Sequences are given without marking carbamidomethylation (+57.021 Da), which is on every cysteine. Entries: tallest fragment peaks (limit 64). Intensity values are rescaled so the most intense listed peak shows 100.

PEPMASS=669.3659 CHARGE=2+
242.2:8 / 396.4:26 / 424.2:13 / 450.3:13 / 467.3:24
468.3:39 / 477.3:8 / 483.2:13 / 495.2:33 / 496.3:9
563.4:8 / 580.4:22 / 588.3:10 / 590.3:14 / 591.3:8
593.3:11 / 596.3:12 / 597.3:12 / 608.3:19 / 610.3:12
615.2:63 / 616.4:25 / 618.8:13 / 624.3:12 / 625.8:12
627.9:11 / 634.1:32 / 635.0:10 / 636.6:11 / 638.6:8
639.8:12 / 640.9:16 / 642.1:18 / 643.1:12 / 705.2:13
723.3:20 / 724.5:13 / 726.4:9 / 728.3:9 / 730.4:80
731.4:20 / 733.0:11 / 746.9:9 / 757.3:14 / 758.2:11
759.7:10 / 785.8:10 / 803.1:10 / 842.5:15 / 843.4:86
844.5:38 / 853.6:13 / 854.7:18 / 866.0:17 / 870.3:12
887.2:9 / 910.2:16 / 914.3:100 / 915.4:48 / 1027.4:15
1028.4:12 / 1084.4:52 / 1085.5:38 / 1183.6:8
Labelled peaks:
914.3	y(8)
843.4	y(7)
730.4	y(6)
615.2	y(5)
1084.4	y(10)
915.4	y(8) 13C
468.3	y(4)
844.5	y(7) 13C
1085.5	y(10) 13C
495.2	b(6)
731.4	y(6) 13C
723.3	b(8)
608.3	b(7)
640.9	y(12)^2+
1027.4	y(9)
590.3	b(7)-H2O
705.2	b(8)-H2O
424.2	b(5)
597.3	y(5)-H2O
870.3	b(9)
1028.4	y(9) 13C
496.3	b(6) 13C
477.3	b(6)-H2O
242.2	y(2)
1183.6	y(11) or b(12)
Assignment: GPVGLAIDFPESK[Label:13C(6)15N(2)]
How sure: 99%
Modifications: a heavy SILAC label on K13 | Molecular formula: C55[13C]6H96N12[15N]2O19 | Theoretical neutral mass: 1336.7118 Da | Intensity explained: 59% | Backbone bonds with an ion: 9 of 12 | Protein match: Prolow-density lipoprotein receptor-related protein 1 (LRP1, Q07954) | Residues the ladder does not order: P2-V3, P10-E11, S12-K13

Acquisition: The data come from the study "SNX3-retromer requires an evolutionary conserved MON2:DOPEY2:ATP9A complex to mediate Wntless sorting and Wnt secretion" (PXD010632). organism=Homo sapiens. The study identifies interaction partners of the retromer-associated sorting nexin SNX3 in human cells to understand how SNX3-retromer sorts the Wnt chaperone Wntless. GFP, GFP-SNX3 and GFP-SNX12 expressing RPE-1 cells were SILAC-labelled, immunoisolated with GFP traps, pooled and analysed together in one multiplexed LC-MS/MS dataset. Sample details: strain: RPE-1; material: cell lysate; extract: GFP nanotrap immunoprecipitation; silac channels: GFP (light), GFP-SNX3 (medium), GFP-SNX12 (heavy). Digest: trypsin. Instrument used: LTQ Orbitrap Velos. Fragmentation used: CID. Fragments were measured at unit resolution, so match them within 0.5 m/z.